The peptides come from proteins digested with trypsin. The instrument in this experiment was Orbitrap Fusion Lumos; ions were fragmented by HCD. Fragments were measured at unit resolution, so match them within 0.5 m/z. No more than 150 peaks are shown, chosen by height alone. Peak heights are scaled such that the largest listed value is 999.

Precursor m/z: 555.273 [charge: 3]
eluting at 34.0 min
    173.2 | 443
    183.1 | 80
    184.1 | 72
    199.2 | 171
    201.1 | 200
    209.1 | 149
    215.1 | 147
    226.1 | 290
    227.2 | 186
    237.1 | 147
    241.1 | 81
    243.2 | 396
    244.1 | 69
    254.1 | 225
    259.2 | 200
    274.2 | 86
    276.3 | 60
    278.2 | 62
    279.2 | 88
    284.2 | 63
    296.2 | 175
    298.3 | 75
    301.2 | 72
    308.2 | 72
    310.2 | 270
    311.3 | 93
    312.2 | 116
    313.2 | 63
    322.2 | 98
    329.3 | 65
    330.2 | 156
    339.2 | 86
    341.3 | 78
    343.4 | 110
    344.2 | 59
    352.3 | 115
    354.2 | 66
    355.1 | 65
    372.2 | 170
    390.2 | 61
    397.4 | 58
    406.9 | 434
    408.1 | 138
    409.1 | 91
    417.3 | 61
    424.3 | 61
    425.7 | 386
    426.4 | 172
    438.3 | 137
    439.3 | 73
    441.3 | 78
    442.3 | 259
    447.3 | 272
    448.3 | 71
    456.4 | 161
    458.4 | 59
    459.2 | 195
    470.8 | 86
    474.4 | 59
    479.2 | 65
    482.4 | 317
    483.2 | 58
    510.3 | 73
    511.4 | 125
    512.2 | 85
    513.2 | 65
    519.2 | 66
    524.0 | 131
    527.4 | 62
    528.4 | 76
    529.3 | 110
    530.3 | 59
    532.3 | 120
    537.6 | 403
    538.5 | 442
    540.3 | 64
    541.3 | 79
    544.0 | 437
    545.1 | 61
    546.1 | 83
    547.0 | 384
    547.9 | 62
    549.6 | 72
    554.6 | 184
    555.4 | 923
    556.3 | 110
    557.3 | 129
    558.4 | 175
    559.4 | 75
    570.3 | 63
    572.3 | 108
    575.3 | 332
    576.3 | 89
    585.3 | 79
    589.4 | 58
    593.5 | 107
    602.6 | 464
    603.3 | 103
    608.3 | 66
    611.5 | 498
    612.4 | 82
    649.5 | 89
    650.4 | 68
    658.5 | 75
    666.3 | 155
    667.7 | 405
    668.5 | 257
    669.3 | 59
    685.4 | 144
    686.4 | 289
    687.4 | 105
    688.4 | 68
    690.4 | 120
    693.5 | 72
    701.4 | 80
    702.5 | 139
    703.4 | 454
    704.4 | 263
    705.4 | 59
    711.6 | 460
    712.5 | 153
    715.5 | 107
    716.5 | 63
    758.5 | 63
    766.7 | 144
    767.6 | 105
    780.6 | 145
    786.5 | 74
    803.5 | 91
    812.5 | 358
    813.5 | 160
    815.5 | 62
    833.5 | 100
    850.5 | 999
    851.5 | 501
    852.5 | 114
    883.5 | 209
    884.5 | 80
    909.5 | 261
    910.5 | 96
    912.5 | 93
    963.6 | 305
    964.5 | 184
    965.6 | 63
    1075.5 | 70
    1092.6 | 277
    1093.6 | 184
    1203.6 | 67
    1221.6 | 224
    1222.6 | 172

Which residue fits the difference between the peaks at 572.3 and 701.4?
With a residue mass of 129.0, glutamate (E) matches the gap of 129.1.

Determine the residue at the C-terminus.
That is lysine (K).

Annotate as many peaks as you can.
850.5 -> y6; 851.5 -> y6 iso1; 611.5 -> y9 2+; 711.6 -> y11 2+; 703.4 -> y5; 667.7 -> y10 2+; 243.2 -> b2; 425.7 -> y6 2+; 547.0 -> y8 2+; 575.3 -> y4; 482.4 -> y7 2+; 963.6 -> y7; 226.1 -> b2-NH3; 686.4 -> y5-NH3; 1092.6 -> y8; 447.3 -> y3; 310.2 -> y2; 704.4 -> y5 iso1; 1221.6 -> y9; 1093.6 -> y8 iso1; 964.5 -> y7 iso1; 558.4 -> y4-NH3; 1222.6 -> y9 iso1; 330.2 -> b3; 685.4 -> y5-H2O; 557.3 -> y4-H2O; 312.2 -> b3-H2O; 352.3 -> y5 2+; 572.3 -> b5; 687.4 -> y5-NH3 iso1; 576.3 -> y4 iso1; 701.4 -> b6; 559.4 -> y4-NH3 iso1; 448.3 -> y3 iso1; 1203.6 -> y9-H2O

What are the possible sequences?
NQSLEEIFQQHYK
Confidence: 99%
Not ruled out: none close

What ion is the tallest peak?
That's y6 at m/z 850.5, in other words the last 6 residues (FQQHYK), charge 1+.

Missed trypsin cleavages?
Missed sites: 0.